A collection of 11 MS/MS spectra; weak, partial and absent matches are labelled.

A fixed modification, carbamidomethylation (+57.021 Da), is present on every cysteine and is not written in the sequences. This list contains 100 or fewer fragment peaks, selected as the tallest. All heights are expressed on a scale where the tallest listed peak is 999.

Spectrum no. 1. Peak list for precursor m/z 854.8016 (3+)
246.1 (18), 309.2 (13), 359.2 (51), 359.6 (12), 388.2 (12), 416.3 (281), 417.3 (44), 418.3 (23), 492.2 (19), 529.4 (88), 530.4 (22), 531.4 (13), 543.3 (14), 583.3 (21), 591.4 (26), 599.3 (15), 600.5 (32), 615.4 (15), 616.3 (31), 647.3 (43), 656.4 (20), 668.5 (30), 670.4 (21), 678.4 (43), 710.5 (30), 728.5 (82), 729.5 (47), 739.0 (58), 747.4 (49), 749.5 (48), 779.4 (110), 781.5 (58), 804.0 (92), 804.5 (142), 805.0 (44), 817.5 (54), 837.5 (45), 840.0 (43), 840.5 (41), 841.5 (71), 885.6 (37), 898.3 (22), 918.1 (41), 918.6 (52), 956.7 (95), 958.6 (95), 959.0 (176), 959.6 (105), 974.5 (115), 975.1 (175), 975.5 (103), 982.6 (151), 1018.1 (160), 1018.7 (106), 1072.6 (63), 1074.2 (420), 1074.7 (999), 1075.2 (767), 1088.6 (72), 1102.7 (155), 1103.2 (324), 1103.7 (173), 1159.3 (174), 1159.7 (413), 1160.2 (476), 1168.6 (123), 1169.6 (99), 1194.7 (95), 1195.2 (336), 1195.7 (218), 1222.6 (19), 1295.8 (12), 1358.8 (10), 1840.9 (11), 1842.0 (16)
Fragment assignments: y2 at 246.1, y3 at 359.2, y4 at 416.3, y5 at 529.4, y6 at 600.5, y7 at 728.5, y9 at 956.7, y23 2+ at 1160.2, b12 at 1222.6, b13 2+ at 668.5, b15 2+ at 747.4, b16 2+ at 804.0, b18 2+ at 918.1, b21 2+ at 1074.2, b22 2+ at 1102.7, b23 2+ at 1159.3, b24 2+ at 1194.7, y6-NH3 at 583.3, y7-H2O at 710.5, y8-NH3 at 840.5, b7-H2O at 749.5, y4 isotope at 417.3, y5 isotope at 530.4, y7 isotope at 729.5
First choice: SRSEPPLPSAAELSAIVEQALGLAR (confidence 99%)
Precursor error: +0.6 ppm; Explained intensity: 29%; Backbone bonds with an ion: 12 of 24; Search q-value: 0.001; Source protein: Metalloprotease PmbA (pmbA, A0A1E7YQQ0); Protein positions: 2-26; Order not shown by the fragments: S1-R2, S3-E12, S14-A15, V17-E18

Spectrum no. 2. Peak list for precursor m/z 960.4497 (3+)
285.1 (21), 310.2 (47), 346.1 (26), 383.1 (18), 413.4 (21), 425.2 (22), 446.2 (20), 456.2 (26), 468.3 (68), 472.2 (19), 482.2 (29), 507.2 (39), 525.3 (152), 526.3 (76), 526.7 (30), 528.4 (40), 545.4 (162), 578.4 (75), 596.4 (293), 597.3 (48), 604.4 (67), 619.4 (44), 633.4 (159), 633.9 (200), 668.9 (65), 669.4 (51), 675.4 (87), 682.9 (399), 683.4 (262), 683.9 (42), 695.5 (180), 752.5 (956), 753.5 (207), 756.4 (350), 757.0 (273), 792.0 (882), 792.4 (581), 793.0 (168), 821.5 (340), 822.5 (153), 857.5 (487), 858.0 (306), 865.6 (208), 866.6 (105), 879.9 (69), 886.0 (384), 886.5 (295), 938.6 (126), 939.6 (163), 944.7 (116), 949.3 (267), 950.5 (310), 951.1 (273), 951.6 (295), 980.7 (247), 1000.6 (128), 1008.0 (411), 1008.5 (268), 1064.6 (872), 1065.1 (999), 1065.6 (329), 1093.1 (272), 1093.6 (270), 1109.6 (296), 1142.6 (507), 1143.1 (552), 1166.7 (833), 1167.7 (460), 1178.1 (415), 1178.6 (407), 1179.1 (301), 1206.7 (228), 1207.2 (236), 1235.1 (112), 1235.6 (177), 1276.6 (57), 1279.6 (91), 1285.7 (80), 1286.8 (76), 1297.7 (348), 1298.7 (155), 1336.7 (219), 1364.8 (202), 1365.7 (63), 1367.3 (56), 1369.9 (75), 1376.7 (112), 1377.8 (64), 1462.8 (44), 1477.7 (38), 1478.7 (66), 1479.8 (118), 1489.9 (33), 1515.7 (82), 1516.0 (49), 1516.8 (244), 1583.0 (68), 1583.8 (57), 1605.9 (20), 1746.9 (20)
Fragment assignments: y2 at 310.2, y4 at 468.3, y5 at 525.3, y6 at 596.4, y7 at 695.5, y8 at 752.5, y9 at 865.6, y10 at 980.7, y11 at 1109.6, y12 at 1166.7, y13 at 1297.7, y15 at 1515.7, b11 2+ at 633.4, b12 at 1364.8, b12 2+ at 682.9, b13 2+ at 756.4, b14 at 1583.0, b14 2+ at 792.0, b15 2+ at 857.5, b16 2+ at 886.0, b17 2+ at 950.5, b18 2+ at 1008.0, b19 2+ at 1064.6, b20 2+ at 1093.1, b21 2+ at 1142.6, b22 2+ at 1178.1, b23 2+ at 1206.7, b24 2+ at 1235.1, b25 2+ at 1285.7, b26 2+ at 1367.3, y5-H2O at 507.2, y6-H2O at 578.4, y13-H2O at 1279.6, b25-H2O 2+ at 1276.6, a4 at 425.2, y6 isotope at 597.3, y8 isotope at 753.5, y9 isotope at 866.6, y12 isotope at 1167.7, y13 isotope at 1298.7, b12 isotope at 1365.7, b14 isotope at 1583.8
First choice: AHDEEMARDPLVFAMGEDIGVAGGTYK (confidence 99%)
Precursor error: +0.2 ppm; Explained intensity: 54%; Backbone bonds with an ion: 16 of 26; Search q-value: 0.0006; Source protein: Pyruvate dehydrogenase (BAE27_12450, A0A1E7YTB9); Protein positions: 13-39; Order not shown by the fragments: A1-L11

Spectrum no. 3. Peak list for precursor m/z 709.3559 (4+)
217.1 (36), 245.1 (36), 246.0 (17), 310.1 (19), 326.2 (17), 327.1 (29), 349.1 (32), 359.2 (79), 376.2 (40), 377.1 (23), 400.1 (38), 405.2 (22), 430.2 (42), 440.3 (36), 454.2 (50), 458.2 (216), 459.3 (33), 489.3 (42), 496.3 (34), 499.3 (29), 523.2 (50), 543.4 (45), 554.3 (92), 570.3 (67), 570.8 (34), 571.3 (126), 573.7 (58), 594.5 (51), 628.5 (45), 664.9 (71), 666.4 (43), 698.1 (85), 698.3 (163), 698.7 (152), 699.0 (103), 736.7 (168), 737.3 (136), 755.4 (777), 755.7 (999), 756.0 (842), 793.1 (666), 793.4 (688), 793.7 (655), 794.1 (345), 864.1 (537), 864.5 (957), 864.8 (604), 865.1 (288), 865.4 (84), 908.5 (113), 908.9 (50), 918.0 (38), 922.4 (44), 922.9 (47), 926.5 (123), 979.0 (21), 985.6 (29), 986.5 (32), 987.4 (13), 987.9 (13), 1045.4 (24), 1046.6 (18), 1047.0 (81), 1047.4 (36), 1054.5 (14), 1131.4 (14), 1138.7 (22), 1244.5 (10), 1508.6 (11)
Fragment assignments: y7 2+ at 454.2, y15 3+ at 594.5, y18 2+ at 1047.0, y18 3+ at 698.3, y19 3+ at 736.7, y20 3+ at 755.7, y21 3+ at 793.4, y23 3+ at 864.5, b2 at 245.1, b3 at 359.2, b4 at 458.2, b5 at 571.3, b6 at 628.5, b10 at 1054.5, b4-H2O at 440.3, b5-NH3 at 554.3, b9-NH3 at 922.4, a2 at 217.1, a4 at 430.2, a5 at 543.4, b4 isotope at 459.3
First choice: IMNVLGDPVDGKGEVQCDQRTPIHR (confidence 90%)
Precursor error: -0.6 ppm; Explained intensity: 38%; Backbone bonds with an ion: 8 of 24; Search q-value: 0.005; Source protein: ATP synthase subunit beta (atpD, A0A1E7YWP9); Protein positions: 94-118; Order not shown by the fragments: I1-M2, P8-D10, G11-D18, Q19-R25

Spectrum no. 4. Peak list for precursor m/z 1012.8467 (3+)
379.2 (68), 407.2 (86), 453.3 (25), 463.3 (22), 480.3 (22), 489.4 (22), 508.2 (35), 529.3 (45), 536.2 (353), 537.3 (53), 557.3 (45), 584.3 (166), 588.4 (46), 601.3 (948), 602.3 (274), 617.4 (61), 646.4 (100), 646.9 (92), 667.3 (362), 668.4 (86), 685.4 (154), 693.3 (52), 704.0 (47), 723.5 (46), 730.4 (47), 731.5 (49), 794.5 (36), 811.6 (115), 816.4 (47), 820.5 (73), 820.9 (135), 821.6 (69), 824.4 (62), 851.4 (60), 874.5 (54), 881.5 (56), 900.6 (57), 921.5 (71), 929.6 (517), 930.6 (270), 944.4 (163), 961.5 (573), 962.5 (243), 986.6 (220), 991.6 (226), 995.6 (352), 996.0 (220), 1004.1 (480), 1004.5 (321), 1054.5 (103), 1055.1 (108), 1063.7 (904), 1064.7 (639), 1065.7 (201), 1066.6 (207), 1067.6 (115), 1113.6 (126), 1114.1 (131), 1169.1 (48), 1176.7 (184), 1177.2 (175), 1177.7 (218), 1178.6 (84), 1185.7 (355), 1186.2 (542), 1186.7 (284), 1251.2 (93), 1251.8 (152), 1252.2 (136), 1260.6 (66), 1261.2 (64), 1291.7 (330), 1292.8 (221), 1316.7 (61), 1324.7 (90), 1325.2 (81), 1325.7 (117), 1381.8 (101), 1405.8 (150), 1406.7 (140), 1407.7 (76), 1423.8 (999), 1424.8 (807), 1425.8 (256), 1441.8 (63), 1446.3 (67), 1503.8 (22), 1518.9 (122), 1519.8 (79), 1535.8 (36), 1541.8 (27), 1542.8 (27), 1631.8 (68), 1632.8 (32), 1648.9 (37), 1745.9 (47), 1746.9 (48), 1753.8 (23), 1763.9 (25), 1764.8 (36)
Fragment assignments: y5 at 588.4, y8 at 929.6, y11 at 1291.7, y11 2+ at 646.4, y12 at 1405.8, y14 2+ at 824.4, y21 2+ at 1185.7, y22 2+ at 1251.2, b4 at 407.2, b5 at 536.2, b6 at 667.3, b8 at 851.4, b15 at 1631.8, b16 at 1745.9, b19 2+ at 1054.5, b23 2+ at 1260.6, b24 2+ at 1324.7, y10-NH3 at 1177.7, a5 at 508.2, y9 or b10 at 1066.6, y10-H2O or y21-H2O 2+ at 1176.7, y13 or b14 at 1518.9, b5 isotope at 537.3, b6 isotope at 668.4, y8 isotope at 930.6, y10-NH3 isotope at 1178.6, y11 isotope at 1292.8, y12 isotope at 1406.7, b15 isotope at 1632.8, b16 isotope at 1746.9
First choice: (pyro)-QTGHEMPSSKPILEINPQHPMLAQIEK (confidence 99%)
Precursor error: -0.9 ppm; Explained intensity: 27%; Backbone bonds with an ion: 11 of 26; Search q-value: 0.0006; Source protein: Chaperone protein HtpG (htpG, A0A1E7YLV1); Protein positions: 557-583; Order not shown by the fragments: Q1-H4, P7-S8, S9-L13, E14-I15, P17-H19, P20-L22, I25-K27

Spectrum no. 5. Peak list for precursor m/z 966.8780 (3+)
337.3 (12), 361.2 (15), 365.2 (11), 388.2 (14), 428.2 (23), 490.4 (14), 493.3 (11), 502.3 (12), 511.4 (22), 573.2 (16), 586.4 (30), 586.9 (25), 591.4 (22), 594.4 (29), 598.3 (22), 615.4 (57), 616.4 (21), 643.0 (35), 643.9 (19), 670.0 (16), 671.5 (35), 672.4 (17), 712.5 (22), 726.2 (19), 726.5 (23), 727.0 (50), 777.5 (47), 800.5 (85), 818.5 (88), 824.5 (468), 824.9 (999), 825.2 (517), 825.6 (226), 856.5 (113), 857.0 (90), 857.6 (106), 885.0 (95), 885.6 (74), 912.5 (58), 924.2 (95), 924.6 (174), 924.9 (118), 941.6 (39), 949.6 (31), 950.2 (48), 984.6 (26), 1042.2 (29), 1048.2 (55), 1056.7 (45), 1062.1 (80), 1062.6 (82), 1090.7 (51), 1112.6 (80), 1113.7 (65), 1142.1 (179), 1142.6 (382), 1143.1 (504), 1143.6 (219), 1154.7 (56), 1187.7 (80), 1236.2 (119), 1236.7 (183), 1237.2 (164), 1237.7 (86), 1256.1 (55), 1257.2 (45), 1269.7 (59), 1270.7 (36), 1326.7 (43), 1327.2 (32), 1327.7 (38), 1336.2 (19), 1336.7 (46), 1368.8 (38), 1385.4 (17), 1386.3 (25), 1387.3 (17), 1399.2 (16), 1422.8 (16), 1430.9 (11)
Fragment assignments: y5 at 591.4, y12 2+ at 594.4, y23 2+ at 1236.2, y23 3+ at 824.9, b5 at 428.2, b14 2+ at 726.5, b16 2+ at 856.5, b17 2+ at 885.0, b21 2+ at 1062.1, b22 2+ at 1090.7, b23 2+ at 1154.7, b25 2+ at 1269.7, y11-H2O at 1112.6, b18-H2O 2+ or y26 3+ at 924.6, y12 or y22 2+ at 1187.7, y11-H2O isotope at 1113.7
First choice: AGLADPRRPIGSFLFLGPTGVGKTELTK (confidence 90%)
Precursor error: -0.2 ppm; Explained intensity: 29%; Backbone bonds with an ion: 8 of 27; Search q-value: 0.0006; Source protein: Chaperone protein ClpB (clpB, A0A1E7YLA4); Protein positions: 593-620; Order not shown by the fragments: A1-D5, P6-L14, F15-L16, P18-V21, T24-E25, L26-K28

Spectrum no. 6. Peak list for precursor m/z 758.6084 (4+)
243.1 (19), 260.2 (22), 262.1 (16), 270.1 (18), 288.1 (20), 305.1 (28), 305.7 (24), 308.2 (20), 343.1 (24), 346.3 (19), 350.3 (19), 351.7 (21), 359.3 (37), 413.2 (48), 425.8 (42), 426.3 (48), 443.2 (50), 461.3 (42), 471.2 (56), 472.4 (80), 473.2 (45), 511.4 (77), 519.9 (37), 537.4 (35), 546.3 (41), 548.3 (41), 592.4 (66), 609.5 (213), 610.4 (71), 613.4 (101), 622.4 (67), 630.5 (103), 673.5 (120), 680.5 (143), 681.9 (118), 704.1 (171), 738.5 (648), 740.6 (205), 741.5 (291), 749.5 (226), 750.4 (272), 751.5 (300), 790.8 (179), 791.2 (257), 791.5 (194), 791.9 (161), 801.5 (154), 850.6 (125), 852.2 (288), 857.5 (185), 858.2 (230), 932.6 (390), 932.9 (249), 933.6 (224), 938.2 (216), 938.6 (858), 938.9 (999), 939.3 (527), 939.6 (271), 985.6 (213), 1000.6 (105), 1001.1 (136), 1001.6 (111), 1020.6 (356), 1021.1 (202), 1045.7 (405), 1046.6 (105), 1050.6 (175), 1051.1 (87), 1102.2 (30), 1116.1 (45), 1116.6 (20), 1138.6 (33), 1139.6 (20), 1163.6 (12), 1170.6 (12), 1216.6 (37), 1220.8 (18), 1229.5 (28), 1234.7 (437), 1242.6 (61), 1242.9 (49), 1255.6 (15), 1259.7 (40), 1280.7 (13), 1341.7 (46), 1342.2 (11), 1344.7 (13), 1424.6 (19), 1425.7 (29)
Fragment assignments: y7 at 801.5, y8 at 932.6, y11 2+ at 622.4, y24 2+ at 1242.6, y27 3+ at 938.9, b4 at 461.3, b5 at 548.3, b20 2+ at 1001.1, b21 2+ at 1050.6, b22 2+ at 1116.1, b4-H2O at 443.2, a3 at 305.1, y23 3+ or b24-H2O 3+ at 791.2
First choice: SMNQSLGADRSAGAAFHSPDVMGTGIYYK (confidence 90%)
Precursor error: +2.7 ppm; Explained intensity: 20%; Backbone bonds with an ion: 7 of 28; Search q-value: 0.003; Source protein: Porin (BAE30_05215, A0A1E7YXU5); Protein positions: 148-176; Order not shown by the fragments: S1-M2, N3-Q4, L6-S18, P19-D20, G23-K29

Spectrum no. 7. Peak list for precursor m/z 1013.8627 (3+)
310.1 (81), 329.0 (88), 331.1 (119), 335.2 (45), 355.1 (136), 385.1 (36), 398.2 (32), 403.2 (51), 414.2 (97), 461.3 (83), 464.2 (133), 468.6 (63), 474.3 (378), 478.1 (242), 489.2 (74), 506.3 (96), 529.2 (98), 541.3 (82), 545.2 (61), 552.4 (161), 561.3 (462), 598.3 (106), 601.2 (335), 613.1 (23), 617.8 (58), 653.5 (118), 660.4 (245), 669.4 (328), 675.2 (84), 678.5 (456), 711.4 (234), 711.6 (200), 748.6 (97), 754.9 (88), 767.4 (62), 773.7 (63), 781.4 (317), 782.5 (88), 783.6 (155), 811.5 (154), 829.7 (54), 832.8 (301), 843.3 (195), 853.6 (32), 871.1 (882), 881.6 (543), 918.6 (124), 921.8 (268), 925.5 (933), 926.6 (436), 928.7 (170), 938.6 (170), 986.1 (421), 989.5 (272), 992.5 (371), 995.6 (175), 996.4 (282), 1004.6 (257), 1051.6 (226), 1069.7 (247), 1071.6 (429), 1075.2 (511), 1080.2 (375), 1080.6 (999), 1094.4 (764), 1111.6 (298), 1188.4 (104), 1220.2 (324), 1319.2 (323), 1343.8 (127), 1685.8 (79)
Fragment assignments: y3 at 403.2, y4 at 474.3, y5 at 561.3, y6 at 660.4, y18 2+ at 986.1, y20 2+ at 1080.2, b8 at 881.6, b9 at 938.6, b10 at 1069.7, b25 2+ at 1319.2, y3-H2O at 385.1, y17-H2O 2+ at 928.7, a8 at 853.6, y19 2+ or b10-H2O at 1051.6
First choice: VGQWLLAIGMPFGFYNTVTQGVVSALDR (confidence 90%)
Precursor error: -0.8 ppm; Explained intensity: 22%; Backbone bonds with an ion: 7 of 27; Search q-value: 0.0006; Source protein: Probable periplasmic serine endoprotease DegP-like (BAE27_11610, A0A1E7YVL6); Protein positions: 192-219; Order not shown by the fragments: V1-I8, P11-V22, L26-R28

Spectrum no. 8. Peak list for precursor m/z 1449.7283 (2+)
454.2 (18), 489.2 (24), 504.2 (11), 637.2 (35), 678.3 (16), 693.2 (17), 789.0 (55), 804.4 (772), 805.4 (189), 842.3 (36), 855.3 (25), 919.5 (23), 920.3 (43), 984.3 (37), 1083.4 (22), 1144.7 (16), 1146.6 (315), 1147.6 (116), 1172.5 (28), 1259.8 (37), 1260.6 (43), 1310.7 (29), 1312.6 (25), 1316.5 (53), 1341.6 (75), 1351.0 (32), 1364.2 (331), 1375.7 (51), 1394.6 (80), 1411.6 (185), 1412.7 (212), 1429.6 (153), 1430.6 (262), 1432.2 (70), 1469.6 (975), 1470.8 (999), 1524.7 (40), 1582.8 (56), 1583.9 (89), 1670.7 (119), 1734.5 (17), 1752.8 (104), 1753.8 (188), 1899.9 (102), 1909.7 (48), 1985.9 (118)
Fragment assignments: y4 at 489.2, y7 at 804.4, y8 at 919.5, y10 at 1146.6, y13 at 1469.6, y14 at 1582.8, y18 at 1985.9, b9 at 842.3, b14 at 1316.5, b15 at 1429.6, b18 at 1752.8, b7-NH3 at 637.2, b8-H2O at 693.2, b12-H2O at 1083.4, b15-H2O at 1411.6, b15-NH3 at 1412.7, y7 isotope at 805.4, y10 isotope at 1147.6, y13 isotope at 1470.8
First choice: TAPTADPGMASTQSLPLINLDPAFWGAR (confidence 90%)
Precursor error: +1.3 ppm; Explained intensity: 70%; Backbone bonds with an ion: 8 of 27; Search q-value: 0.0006; Order not shown by the fragments: T1-M9, S11-S14, P16-I18, N19-L20, P22-F24, W25-R28

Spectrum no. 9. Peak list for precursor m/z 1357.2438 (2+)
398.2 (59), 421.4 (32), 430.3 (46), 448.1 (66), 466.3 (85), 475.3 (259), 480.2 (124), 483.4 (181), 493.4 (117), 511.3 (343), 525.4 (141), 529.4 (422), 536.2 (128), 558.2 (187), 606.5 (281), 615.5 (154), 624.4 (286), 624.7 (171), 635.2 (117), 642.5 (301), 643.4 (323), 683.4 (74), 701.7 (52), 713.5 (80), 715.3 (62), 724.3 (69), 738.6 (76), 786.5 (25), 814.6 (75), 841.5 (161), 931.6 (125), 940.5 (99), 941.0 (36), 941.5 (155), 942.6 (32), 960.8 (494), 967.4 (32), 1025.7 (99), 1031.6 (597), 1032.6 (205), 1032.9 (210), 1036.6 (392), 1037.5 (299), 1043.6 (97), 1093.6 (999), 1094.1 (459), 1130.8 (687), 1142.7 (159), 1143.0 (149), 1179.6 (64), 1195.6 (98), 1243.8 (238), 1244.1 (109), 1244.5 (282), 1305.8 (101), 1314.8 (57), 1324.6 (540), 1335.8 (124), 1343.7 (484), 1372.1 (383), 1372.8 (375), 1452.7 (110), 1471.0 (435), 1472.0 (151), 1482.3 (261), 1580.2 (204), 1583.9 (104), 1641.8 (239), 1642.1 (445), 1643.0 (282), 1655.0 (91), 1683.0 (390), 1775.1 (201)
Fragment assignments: y4 at 475.3, y9 at 960.8, y10 at 1031.6, y11 at 1130.8, y12 at 1244.1, y14 at 1372.1, y15 at 1471.0, y17 at 1642.1, y21 2+ at 1036.6, y23 2+ at 1142.7, b5 at 430.3, b6 at 529.4, b7 at 642.5, b10 at 941.5, b17 at 1583.9, b18 at 1683.0, b6-H2O at 511.3, b7-H2O at 624.4, b16-H2O at 1452.7, a18 at 1655.0, y10 isotope at 1032.6, y15 isotope at 1472.0, y17 isotope at 1643.0
First choice: AGTSLVIPSDMGNVGALVATALSIVQTK (confidence 90%)
Precursor error: -0.0 ppm; Explained intensity: 44%; Backbone bonds with an ion: 12 of 27; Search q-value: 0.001; Order not shown by the fragments: A1-L5, P8-D10, G12-N13, G15-A16, T20-I24, V25-K28

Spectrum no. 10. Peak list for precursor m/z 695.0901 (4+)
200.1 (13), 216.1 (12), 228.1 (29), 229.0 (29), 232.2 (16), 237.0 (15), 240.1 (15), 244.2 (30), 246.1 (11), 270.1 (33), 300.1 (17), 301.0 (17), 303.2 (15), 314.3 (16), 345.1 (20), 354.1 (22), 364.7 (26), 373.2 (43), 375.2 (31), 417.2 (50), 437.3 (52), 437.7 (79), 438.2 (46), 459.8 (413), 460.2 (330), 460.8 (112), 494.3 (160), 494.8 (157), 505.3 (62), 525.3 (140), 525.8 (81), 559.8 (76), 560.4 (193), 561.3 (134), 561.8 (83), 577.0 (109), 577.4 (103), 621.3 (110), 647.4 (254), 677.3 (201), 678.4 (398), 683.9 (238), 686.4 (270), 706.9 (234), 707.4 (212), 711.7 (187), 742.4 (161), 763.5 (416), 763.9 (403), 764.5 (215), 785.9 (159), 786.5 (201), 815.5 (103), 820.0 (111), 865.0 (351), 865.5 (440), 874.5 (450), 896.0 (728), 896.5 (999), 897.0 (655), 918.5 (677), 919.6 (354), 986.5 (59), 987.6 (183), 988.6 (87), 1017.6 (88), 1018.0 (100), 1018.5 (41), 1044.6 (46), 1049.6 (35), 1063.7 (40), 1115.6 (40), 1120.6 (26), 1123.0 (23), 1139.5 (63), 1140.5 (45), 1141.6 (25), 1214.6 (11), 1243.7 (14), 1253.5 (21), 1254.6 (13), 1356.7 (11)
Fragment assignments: y6 at 764.5, y8 at 918.5, y8 2+ at 459.8, y9 at 1049.6, y9 2+ at 525.3, y16 2+ at 896.0, b4 at 417.2, b9 at 874.5, b10 at 987.6, b16 2+ at 815.5, b17 2+ at 865.0, y8 isotope at 919.6, b10 isotope at 988.6
First choice: TTDVTGAVELPEGVEMVMPGDNIQFK (confidence 60%); something else (confidence 40%)

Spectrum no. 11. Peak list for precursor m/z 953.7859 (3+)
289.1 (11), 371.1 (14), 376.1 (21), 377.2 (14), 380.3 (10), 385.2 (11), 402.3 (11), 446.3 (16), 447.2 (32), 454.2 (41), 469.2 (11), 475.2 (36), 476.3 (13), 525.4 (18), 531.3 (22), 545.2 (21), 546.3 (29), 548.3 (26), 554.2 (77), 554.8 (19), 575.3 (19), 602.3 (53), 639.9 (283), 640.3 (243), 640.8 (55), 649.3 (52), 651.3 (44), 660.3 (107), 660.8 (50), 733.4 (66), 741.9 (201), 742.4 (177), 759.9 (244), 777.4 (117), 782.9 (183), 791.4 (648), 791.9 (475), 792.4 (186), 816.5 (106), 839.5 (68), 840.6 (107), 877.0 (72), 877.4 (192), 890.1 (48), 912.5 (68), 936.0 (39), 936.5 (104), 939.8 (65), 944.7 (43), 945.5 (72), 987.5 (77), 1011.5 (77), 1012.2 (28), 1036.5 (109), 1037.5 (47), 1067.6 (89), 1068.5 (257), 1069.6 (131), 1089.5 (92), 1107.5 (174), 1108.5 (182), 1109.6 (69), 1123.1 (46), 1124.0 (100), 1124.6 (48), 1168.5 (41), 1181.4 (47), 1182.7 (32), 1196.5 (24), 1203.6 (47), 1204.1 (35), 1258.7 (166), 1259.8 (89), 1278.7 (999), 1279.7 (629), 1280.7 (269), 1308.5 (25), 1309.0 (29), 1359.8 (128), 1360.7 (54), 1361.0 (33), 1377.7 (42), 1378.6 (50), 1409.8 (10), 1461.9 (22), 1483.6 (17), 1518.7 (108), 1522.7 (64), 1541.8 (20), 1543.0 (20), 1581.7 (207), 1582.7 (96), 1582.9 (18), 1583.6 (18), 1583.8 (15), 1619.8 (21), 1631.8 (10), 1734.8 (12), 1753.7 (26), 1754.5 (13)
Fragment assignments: y3 at 454.2, y9 at 1068.5, y11 at 1278.7, y11 2+ at 639.9, y12 at 1377.7, y15 2+ at 877.0, y16 2+ at 912.5, b7 at 1036.5, b8 at 1107.5, b10 2+ at 660.3, b11 2+ at 741.9, b12 at 1581.7, b12 2+ at 791.4, b20 2+ at 1203.6, y8-NH3 at 936.5, b8-H2O at 1089.5, b7 isotope at 1037.5, y9 isotope at 1069.6, y11 isotope at 1279.7, b12 isotope at 1582.7
First choice: EYRHTYWAPDYVPLDSDILACFK (confidence 99%)
Precursor error: -0.5 ppm; Explained intensity: 45%; Backbone bonds with an ion: 7 of 22; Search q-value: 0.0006; Source protein: Ribulose bisphosphate carboxylase large chain (cbbL, A0A1E7YS71); Protein positions: 11-33; Order not shown by the fragments: E1-W7, P9-D10, P13-L14, D15-A20, C21-K23

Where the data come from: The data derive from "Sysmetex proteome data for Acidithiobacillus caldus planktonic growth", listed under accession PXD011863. Organism: Acidithiobacillus caldus. The protein sample was treated with trypsin for digestion. Instrument | LTQ Orbitrap Elite. Fragment masses are of low resolution, good to about 0.5 m/z.